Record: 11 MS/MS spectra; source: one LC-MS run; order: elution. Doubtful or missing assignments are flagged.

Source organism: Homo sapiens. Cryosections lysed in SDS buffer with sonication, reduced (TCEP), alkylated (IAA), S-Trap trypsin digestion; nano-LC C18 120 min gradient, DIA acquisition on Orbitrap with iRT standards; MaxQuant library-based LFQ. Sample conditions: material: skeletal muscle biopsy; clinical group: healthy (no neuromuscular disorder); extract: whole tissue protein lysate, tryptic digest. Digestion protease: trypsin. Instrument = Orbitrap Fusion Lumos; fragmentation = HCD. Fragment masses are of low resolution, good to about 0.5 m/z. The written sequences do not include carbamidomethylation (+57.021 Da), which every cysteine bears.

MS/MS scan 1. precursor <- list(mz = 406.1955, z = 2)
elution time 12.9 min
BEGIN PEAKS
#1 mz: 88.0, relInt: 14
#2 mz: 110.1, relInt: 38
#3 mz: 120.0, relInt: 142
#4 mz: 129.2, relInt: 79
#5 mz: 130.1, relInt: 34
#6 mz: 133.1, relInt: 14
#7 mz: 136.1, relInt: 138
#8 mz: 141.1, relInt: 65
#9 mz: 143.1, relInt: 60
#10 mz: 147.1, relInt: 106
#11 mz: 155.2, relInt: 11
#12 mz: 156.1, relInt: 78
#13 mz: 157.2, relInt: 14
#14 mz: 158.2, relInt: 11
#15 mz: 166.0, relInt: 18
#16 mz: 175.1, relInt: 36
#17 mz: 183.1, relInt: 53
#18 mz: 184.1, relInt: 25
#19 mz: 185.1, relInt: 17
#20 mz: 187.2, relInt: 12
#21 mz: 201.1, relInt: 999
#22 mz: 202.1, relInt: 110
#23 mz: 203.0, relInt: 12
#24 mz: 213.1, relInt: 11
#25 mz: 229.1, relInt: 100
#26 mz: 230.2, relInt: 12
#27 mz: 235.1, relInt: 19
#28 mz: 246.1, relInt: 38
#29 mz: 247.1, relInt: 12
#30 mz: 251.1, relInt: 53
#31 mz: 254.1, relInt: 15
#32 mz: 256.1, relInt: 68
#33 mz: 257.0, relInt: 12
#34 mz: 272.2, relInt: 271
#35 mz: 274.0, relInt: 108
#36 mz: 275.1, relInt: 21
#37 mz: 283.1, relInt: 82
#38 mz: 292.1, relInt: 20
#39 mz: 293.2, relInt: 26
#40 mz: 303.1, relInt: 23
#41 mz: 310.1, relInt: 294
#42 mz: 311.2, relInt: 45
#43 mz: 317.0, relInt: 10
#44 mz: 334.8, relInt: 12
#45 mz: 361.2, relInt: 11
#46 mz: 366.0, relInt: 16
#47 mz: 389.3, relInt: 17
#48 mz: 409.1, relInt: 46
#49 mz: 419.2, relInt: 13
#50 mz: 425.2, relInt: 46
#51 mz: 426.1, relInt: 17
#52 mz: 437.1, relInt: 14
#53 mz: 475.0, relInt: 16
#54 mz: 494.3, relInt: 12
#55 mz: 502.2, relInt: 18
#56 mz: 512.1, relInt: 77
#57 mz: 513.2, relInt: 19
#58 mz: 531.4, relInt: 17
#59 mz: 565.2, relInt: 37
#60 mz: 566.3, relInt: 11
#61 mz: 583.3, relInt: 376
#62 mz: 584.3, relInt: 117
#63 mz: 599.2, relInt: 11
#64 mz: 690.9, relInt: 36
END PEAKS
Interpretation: DIASDYK
Est. probability: 80%
Other contenders: something else [20%]
Labelled peaks: 147.1 y1; 310.1 y2; 425.2 y3; 512.1 y4; 583.3 y5; 229.1 b2; 129.2 y1-18; 293.2 y2-17; 565.2 y5-18; 201.1 a2; 272.2 a3; 283.1 b3-17 or y5-18^2; 136.1 imm Y; 426.1 y3 iso1; 513.2 y4 iso1; 584.3 y5 iso1

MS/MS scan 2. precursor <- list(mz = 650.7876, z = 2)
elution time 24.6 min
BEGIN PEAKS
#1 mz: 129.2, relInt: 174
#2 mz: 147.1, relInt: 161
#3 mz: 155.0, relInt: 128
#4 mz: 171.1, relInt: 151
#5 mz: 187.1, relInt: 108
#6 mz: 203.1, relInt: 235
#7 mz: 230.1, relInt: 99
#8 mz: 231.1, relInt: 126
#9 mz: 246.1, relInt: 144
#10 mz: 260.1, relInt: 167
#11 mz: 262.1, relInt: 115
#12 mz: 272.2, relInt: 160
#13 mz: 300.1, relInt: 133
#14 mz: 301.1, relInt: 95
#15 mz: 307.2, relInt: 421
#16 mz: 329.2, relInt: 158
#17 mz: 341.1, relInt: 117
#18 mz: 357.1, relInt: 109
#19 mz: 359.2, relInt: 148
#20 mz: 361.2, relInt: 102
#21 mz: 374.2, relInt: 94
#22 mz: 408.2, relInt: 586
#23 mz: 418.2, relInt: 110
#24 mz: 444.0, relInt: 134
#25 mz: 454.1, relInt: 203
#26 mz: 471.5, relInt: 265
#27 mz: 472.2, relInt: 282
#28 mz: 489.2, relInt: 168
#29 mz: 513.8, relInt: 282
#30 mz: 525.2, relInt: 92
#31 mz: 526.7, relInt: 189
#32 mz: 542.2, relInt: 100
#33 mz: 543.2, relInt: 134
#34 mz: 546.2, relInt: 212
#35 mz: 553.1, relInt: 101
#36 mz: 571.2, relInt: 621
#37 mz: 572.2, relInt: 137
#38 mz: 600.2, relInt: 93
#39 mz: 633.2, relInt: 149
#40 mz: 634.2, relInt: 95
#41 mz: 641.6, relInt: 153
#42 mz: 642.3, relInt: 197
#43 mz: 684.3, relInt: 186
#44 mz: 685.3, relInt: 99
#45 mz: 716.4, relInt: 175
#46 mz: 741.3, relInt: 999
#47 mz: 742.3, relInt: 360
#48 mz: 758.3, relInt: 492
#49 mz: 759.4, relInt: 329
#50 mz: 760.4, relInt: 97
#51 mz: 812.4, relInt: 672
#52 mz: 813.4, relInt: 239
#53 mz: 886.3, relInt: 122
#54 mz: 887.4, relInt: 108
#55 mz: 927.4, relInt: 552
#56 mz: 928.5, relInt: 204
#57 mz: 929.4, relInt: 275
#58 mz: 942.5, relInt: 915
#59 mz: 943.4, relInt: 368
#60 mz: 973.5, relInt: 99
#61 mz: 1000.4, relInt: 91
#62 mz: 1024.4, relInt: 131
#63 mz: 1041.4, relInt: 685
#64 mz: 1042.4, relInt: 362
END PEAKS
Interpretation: AGMNDAGLYTCK
Est. probability: 99%
Precursor mass error: +1.5 ppm | Matched intensity: 50% | From protein: Titin (TTN, Q8WZ42) | Order not shown by the fragments: A1-M3
Labelled peaks: 147.1 y1; 307.2 y2; 408.2 y3; 571.2 y4; 684.3 y5; 741.3 y6; 812.4 y7; 927.4 y8; 1041.4 y9; 260.1 b3; 374.2 b4; 489.2 b5; 1024.4 y9-17; 357.1 b4-17; 472.2 b5-17; 542.2 b6-18; 543.2 b6-17; 600.2 b7-17; 572.2 y4 iso1; 685.3 y5 iso1; 742.3 y6 iso1; 813.4 y7 iso1; 928.5 y8 iso1; 1042.4 y9 iso1

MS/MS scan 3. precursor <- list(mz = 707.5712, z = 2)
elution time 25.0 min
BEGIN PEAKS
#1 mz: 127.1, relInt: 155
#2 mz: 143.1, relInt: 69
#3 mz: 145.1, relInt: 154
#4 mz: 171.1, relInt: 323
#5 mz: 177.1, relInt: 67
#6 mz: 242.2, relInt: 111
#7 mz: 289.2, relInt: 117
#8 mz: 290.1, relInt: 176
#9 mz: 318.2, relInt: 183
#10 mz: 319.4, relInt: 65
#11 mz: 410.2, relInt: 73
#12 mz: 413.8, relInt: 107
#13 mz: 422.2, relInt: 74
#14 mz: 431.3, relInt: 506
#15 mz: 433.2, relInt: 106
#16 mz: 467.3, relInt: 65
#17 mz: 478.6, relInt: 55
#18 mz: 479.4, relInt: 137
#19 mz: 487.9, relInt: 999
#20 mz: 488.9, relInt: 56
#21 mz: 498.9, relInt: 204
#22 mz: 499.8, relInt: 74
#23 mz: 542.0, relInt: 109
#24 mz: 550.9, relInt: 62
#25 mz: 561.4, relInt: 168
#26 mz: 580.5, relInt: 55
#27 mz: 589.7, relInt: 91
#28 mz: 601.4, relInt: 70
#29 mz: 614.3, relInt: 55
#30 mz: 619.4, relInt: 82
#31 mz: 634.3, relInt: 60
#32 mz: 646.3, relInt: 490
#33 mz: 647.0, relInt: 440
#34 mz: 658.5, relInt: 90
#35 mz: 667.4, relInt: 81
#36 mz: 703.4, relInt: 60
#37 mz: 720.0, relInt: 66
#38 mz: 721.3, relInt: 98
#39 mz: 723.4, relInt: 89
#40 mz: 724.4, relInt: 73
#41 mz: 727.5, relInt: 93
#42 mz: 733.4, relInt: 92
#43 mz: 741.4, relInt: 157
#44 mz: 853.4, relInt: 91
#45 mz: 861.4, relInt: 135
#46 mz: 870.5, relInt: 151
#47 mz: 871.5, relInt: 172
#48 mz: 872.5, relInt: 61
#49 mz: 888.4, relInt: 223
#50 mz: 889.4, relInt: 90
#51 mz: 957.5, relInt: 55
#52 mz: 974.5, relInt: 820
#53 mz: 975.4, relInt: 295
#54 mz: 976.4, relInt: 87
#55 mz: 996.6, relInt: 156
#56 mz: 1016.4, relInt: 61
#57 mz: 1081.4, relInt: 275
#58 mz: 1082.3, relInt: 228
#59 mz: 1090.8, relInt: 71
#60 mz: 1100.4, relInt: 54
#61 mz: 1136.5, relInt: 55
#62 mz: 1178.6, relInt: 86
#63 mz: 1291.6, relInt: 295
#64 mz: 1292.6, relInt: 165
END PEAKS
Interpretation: unidentified

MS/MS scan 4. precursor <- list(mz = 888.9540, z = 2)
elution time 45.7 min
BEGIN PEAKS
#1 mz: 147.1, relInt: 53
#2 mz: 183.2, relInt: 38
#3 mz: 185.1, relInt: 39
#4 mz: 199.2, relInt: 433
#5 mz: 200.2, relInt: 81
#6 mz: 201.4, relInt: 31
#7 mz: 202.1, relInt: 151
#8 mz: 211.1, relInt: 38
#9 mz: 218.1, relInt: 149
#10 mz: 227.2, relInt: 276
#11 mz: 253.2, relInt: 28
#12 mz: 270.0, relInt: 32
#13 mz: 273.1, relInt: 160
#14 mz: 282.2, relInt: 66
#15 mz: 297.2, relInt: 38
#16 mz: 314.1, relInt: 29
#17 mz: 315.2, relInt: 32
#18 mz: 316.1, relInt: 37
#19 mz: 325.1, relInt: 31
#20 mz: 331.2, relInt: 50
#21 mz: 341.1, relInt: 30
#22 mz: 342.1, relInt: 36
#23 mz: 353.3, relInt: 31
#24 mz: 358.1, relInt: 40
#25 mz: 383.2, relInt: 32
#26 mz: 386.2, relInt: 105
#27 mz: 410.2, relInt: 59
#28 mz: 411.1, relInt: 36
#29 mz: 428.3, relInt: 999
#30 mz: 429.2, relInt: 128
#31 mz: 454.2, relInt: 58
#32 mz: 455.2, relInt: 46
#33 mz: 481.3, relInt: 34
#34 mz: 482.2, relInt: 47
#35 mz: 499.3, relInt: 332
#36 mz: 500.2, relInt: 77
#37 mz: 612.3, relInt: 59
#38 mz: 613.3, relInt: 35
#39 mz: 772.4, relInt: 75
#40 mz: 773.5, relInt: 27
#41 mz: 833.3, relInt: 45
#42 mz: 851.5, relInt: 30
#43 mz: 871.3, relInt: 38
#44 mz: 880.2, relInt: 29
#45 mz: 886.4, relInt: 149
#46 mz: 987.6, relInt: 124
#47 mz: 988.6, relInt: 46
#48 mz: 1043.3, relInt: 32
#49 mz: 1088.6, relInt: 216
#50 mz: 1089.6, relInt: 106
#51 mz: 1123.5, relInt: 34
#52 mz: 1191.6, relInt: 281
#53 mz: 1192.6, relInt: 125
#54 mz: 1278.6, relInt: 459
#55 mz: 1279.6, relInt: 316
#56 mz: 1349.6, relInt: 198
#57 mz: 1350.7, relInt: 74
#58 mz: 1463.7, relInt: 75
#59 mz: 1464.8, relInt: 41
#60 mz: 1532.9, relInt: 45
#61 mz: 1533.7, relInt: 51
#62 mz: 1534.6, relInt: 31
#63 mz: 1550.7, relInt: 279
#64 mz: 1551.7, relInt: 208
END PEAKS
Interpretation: none found

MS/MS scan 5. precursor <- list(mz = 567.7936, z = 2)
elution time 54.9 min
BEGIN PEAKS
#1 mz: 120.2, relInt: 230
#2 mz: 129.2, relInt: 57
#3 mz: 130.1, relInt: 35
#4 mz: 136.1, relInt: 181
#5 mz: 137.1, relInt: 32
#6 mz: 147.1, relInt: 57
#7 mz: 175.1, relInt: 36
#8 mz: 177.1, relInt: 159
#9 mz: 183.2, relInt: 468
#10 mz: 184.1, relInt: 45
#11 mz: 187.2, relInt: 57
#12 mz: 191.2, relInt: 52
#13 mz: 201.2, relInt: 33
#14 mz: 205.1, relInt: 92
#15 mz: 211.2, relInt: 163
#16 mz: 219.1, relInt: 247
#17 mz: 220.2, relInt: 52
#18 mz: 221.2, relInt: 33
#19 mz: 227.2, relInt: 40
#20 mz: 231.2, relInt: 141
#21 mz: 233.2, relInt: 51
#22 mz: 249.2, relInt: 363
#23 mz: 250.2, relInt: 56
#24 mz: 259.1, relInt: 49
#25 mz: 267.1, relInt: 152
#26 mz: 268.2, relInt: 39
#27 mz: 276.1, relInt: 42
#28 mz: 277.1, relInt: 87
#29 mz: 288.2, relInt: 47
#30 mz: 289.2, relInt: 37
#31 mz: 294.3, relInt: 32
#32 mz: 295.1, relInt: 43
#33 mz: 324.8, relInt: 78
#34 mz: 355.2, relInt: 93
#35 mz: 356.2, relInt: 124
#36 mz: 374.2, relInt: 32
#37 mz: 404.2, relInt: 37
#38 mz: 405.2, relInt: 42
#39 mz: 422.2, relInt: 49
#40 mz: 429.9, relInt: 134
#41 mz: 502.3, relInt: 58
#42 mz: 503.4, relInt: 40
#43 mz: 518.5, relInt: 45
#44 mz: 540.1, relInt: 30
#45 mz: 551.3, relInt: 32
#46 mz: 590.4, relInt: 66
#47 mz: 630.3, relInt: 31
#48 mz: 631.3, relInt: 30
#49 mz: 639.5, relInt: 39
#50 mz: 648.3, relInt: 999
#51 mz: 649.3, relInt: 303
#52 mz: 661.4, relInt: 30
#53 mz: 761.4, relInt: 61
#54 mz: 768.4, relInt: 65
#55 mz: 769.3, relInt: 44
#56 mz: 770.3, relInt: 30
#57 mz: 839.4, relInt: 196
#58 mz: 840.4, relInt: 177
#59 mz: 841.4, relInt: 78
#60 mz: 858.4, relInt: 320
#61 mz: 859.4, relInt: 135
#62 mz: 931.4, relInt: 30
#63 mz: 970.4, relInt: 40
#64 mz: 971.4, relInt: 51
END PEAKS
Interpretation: EFPIPEQFK
Est. probability: 99%
Precursor mass error: -2.7 ppm | Matched intensity: 52% | From protein: Adenylyl cyclase-associated protein 2 (CAP2, P40123) | Order not shown by the fragments: E1-F2
Labelled peaks: 147.1 y1; 294.3 y2; 422.2 y3; 551.3 y4; 648.3 y5; 324.8 y5^2; 761.4 y6; 858.4 y7; 429.9 y7^2; 277.1 b2; 374.2 b3; 129.2 y1-18; 404.2 y3-18; 405.2 y3-17; 267.1 y4-18^2; 630.3 y5-18; 259.1 b2-18; 356.2 b3-18; 970.4 b8-18; 971.4 b8-17; 249.2 a2; 120.2 imm F; 649.3 y5 iso1; 859.4 y7 iso1

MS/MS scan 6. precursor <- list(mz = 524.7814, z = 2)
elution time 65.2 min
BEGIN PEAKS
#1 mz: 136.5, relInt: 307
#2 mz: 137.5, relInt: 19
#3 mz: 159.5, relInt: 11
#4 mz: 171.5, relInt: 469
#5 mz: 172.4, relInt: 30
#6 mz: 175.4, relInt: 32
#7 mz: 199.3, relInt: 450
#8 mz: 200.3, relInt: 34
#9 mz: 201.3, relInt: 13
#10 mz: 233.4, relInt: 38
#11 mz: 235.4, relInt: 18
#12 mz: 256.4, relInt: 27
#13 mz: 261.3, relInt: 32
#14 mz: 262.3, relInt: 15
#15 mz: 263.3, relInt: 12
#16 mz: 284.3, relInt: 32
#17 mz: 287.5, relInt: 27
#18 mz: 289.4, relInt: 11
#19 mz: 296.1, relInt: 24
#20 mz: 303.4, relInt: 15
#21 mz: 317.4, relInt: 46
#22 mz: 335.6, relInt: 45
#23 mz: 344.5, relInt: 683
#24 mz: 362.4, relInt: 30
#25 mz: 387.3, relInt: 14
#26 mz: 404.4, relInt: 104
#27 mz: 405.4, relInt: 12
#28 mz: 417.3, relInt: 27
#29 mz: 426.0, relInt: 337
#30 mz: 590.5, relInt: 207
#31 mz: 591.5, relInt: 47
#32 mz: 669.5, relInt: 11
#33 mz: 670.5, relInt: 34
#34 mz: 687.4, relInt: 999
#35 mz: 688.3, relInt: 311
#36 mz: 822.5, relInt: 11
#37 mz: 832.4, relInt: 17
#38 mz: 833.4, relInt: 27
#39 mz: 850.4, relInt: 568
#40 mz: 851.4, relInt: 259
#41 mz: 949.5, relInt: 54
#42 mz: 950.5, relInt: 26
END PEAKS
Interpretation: unassigned

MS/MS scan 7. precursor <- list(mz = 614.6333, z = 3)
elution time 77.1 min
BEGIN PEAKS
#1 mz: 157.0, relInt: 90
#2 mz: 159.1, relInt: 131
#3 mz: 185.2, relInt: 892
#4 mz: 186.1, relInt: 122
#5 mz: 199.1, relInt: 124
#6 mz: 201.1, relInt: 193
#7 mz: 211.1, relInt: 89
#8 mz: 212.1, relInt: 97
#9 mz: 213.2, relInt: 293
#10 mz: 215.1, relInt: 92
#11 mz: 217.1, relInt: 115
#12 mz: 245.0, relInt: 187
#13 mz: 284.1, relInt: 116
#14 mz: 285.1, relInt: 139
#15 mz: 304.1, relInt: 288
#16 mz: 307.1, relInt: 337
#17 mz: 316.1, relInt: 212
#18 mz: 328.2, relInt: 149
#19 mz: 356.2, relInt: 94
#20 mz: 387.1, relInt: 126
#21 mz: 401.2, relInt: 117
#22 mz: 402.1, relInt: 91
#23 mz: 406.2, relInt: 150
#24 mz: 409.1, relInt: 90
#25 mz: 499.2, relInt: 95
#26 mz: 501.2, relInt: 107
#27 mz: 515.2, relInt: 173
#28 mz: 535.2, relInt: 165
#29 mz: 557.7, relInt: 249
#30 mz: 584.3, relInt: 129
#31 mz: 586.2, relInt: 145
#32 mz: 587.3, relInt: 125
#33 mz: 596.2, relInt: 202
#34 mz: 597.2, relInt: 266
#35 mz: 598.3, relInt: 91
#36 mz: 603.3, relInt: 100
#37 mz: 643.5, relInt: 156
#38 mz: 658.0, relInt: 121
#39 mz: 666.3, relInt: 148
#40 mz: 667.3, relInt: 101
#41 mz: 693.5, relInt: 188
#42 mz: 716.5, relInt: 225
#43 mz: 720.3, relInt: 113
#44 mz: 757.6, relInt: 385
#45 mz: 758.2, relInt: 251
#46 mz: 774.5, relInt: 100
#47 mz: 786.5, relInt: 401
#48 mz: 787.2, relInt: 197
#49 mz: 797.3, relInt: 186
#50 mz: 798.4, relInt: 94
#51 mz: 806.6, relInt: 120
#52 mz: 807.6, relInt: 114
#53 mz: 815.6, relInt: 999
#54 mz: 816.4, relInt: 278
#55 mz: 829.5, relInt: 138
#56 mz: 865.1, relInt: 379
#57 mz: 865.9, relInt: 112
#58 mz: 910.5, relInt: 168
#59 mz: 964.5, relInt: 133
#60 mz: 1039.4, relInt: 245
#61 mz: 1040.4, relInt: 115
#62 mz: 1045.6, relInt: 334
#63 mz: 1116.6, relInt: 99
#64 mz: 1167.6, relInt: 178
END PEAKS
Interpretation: LVDEAFKELMMEVCK
Est. probability: 99%
Precursor mass error: +0.4 ppm | Matched intensity: 46% | From protein: Myomesin-1 (MYOM1, P52179) | Order not shown by the fragments: C14-K15
Labelled peaks: 307.1 y2; 406.2 y3; 535.2 y4; 666.3 y5; 797.3 y6; 910.5 y7; 1039.4 y8; 1167.6 y9; 584.3 y9^2; 658.0 y10^2; 693.5 y11^2; 757.6 y12^2; 815.6 y13^2; 865.1 y14^2; 213.2 b2; 328.2 b3; 1045.6 b9; 185.2 a2; 798.4 y6 iso1; 1040.4 y8 iso1

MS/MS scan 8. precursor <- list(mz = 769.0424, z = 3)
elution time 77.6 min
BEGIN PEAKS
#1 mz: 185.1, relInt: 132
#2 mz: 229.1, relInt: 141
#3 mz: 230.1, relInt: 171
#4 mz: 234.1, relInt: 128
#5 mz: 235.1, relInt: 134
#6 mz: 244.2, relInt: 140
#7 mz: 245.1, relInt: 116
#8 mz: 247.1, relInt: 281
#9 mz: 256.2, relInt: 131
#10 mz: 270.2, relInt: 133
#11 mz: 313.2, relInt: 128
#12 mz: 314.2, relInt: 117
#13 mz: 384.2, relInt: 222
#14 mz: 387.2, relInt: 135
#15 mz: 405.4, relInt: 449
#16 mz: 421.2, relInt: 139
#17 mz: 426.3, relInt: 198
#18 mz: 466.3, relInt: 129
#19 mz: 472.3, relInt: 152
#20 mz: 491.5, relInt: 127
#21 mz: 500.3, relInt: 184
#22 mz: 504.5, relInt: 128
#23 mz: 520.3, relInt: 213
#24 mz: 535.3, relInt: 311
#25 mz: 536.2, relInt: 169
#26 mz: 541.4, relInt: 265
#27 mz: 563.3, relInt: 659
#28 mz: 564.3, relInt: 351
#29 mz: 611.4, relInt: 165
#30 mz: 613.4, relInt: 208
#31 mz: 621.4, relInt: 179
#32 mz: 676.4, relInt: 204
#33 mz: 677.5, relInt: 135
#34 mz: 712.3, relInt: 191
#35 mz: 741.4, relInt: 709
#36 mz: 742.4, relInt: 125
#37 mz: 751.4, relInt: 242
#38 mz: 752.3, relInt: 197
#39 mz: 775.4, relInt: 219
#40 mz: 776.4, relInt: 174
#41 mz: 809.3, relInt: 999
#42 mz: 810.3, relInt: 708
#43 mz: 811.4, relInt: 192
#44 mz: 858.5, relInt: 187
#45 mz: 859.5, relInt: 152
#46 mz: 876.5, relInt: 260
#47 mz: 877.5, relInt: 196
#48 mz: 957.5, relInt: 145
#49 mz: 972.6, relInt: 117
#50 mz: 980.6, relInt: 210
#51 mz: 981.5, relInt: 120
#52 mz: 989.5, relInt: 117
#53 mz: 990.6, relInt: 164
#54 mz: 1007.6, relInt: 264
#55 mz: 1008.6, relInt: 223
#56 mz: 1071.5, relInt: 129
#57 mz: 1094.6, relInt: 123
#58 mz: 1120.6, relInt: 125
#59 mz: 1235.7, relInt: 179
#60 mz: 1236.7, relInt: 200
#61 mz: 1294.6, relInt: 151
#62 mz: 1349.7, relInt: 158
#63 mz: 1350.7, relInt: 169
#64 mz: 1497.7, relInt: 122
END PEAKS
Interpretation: unknown

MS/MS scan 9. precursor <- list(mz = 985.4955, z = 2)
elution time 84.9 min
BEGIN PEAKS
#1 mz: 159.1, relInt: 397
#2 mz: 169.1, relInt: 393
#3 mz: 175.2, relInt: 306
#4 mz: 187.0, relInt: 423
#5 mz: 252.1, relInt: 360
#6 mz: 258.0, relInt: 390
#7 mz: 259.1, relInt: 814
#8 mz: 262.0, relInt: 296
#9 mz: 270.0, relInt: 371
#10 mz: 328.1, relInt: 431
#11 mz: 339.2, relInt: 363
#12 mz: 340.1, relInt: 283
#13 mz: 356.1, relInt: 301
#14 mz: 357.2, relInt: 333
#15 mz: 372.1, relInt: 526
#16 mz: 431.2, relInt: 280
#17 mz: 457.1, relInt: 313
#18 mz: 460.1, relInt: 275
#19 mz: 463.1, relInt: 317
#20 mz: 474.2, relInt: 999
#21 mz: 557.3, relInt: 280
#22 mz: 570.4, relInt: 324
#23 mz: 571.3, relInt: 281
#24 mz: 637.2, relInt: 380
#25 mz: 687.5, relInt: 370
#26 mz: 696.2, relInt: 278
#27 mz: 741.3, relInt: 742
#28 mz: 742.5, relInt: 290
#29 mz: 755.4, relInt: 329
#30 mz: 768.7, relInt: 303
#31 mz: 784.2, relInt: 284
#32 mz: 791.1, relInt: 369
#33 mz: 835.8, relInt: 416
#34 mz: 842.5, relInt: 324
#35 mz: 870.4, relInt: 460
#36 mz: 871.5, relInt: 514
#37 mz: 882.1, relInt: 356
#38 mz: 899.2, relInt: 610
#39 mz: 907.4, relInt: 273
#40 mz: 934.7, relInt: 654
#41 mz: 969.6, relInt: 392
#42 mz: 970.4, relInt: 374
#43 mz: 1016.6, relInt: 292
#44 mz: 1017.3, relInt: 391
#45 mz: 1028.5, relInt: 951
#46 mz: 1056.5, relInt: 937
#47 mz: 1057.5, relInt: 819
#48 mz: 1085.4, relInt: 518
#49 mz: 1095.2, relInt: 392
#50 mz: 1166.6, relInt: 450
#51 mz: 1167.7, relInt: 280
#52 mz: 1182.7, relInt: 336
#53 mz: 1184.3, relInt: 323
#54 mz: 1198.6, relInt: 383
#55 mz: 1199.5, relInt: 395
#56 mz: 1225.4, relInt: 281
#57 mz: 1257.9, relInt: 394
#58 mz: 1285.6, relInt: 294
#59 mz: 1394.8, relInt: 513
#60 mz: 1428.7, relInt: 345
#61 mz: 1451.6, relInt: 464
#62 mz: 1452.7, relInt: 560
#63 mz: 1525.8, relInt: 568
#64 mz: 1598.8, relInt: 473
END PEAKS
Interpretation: EEIFGPVLSVYVYPDDK
Est. probability: 99%
Precursor mass error: +2.2 ppm | Matched intensity: 20% | From protein: Delta-1-pyrroline-5-carboxylate dehydrogenase, mitochondrial (ALDH4A1, P30038) | Order not shown by the fragments: P6-V7, S9-V12, P14-D15, D16-K17
Labelled peaks: 262.0 y2; 474.2 y4; 637.2 y5; 1085.4 y9; 1198.6 y10; 1394.8 y12; 1451.6 y13; 1598.8 y14; 259.1 b2; 372.1 b3

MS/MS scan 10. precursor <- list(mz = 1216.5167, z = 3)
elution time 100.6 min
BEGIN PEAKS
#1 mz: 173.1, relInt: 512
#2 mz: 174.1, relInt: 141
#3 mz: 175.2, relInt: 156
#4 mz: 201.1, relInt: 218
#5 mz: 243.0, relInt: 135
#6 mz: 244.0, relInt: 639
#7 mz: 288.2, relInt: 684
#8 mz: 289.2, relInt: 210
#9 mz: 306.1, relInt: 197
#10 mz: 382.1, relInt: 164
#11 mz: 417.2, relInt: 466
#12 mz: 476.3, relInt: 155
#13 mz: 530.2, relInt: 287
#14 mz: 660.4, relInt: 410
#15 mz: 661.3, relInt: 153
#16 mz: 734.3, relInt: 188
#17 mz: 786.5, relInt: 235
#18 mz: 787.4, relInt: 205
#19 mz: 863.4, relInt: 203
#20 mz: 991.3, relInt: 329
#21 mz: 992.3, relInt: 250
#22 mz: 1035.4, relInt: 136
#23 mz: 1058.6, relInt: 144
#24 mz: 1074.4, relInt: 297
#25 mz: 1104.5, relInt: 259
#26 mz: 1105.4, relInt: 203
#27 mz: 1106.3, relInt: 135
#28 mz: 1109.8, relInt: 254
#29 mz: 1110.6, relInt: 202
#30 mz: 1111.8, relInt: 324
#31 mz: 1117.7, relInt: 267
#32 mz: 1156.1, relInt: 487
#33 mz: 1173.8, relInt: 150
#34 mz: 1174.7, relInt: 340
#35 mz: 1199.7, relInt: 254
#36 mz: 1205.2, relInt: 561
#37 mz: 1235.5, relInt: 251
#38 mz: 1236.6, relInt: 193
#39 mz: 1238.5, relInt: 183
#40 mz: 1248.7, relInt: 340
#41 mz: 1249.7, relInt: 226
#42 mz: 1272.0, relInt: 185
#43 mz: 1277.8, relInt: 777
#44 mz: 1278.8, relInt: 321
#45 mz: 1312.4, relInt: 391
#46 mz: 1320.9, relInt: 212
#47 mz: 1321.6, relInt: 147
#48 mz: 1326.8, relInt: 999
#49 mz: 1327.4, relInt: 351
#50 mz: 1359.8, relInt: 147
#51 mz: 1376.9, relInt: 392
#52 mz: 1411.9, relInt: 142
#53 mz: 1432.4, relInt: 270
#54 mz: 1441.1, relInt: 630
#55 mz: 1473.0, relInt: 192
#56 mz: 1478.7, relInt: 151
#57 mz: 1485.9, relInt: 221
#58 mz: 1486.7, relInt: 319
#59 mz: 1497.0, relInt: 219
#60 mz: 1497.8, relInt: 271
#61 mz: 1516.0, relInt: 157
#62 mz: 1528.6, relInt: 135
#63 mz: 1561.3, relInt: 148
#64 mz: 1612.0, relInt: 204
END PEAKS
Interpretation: unassigned

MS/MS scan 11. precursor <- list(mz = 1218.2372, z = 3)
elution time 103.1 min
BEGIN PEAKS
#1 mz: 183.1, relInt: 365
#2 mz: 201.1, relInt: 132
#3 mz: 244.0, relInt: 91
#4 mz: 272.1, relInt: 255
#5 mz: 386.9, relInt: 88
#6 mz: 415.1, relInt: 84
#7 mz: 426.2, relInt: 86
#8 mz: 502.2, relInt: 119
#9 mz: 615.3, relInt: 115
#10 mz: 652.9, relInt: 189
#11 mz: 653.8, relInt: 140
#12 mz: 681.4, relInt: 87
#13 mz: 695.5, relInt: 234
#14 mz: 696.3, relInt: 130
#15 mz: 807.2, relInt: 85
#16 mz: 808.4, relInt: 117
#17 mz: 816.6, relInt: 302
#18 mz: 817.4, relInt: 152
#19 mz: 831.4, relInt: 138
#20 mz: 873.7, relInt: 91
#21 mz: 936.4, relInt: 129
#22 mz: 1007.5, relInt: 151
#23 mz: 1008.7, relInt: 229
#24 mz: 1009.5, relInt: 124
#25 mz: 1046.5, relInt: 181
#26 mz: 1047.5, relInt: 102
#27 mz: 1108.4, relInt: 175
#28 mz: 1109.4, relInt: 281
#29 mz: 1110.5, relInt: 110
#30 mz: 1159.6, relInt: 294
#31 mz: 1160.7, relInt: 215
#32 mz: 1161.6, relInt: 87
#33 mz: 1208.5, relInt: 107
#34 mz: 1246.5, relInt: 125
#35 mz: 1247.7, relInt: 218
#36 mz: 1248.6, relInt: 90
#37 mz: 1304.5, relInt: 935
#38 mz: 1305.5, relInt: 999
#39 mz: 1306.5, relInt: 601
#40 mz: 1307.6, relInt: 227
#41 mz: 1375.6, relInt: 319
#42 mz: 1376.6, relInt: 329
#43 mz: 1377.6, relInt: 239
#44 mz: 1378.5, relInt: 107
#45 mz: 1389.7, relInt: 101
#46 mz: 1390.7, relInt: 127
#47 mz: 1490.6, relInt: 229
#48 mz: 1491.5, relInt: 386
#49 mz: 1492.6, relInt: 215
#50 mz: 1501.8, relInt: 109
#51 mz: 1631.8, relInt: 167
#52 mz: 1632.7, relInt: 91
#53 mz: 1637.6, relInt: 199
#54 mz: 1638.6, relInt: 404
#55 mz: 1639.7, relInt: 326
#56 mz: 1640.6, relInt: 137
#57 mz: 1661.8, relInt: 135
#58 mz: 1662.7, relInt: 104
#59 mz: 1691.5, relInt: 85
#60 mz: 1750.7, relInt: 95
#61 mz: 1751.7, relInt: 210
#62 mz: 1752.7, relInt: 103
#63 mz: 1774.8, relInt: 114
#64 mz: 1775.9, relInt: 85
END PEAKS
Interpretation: no peptide assigned